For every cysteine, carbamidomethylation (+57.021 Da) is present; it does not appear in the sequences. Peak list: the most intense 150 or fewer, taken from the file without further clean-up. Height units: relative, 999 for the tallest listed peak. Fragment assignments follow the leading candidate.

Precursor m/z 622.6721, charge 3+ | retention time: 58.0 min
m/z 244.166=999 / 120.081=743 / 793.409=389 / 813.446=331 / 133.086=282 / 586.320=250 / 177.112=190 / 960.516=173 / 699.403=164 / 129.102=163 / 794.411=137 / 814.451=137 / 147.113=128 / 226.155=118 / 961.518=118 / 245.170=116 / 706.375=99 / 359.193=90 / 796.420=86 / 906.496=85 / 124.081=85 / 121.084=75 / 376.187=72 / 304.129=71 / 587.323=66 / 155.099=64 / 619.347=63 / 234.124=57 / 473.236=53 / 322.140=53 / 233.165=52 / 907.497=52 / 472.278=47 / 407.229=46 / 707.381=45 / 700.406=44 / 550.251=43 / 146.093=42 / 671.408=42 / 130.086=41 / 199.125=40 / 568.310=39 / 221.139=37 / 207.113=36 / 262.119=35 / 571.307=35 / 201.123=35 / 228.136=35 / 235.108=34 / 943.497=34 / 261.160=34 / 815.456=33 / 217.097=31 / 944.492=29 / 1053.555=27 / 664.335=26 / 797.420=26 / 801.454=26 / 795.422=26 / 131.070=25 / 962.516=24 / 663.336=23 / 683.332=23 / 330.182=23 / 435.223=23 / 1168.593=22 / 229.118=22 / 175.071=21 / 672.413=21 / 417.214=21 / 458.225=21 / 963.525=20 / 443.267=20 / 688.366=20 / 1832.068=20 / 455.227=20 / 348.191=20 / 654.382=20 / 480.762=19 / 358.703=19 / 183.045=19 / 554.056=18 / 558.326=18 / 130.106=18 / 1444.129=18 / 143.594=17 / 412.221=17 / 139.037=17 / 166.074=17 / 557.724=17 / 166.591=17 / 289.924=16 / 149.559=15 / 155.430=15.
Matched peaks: y1 +K (147.11) | y2 +P (244.17) | y3 +D (359.19) | y4 +I (472.28) | y5 +F (619.35) | y6 +S (706.38) | y7 +S (793.41) | y8 +L (906.50) | y9 +F (1053.56) | b5 (473.24) | b6 +L (586.32) | b7 +L (699.40) | b8 +N (813.45) | b8²⁺ (407.23) | b9 +F (960.52) | b9²⁺ (480.76) | y1-H2O (129.10) | y1-NH3 (130.09) | y2-H2O (226.16) | y6-H2O (688.37) | b3-H2O²⁺ (120.08) | b5-H2O (455.23) | b6-H2O (568.31) | b8-NH3 (796.42) | b9-NH3 (943.50) | a6 (558.33) | a7 (671.41) | internal SS (175.07) | internal LS (201.12) | internal SF-CO (207.11) | internal SF-H2O (217.10) | internal LN (228.14) | internal DL (229.12) | internal FL-CO (233.17) | internal NF-CO (234.12) | internal SF (235.11) | internal FL (261.16) | internal NF (262.12) | internal SSF-H2O (304.13) | internal SSF (322.14) | internal FLS-H2O (330.18) | internal FLS (348.19) | internal FID (376.19) | internal FLSS (435.22) | y1-H2O isotope (130.11) | y2 isotope (245.17) | b6 isotope (587.32) | a7 isotope (672.41) | b7 isotope (700.41) | y6 isotope (707.38) | y7 isotope (794.41) | y7 2nd isotope (795.42) | b8-NH3 isotope (797.42) | b8 isotope (814.45) | b8 2nd isotope (815.46) | y8 isotope (907.50) | b9-NH3 isotope (944.49) | b9 isotope (961.52) | b9 2nd isotope (962.52) | b9 3rd isotope (963.53)
Putative peptide: KAGTDLLNFLSSFIDPK
Probability correct: 99%
Mods: none
Chemical formula: C86H136N20O26
Monoisotopic mass: 1864.9935 Da
Precursor error: +0.5 ppm
Backbone bonds with an ion: 12 of 16

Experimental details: Proteolysis: trypsin. The peptides were measured on Q Exactive.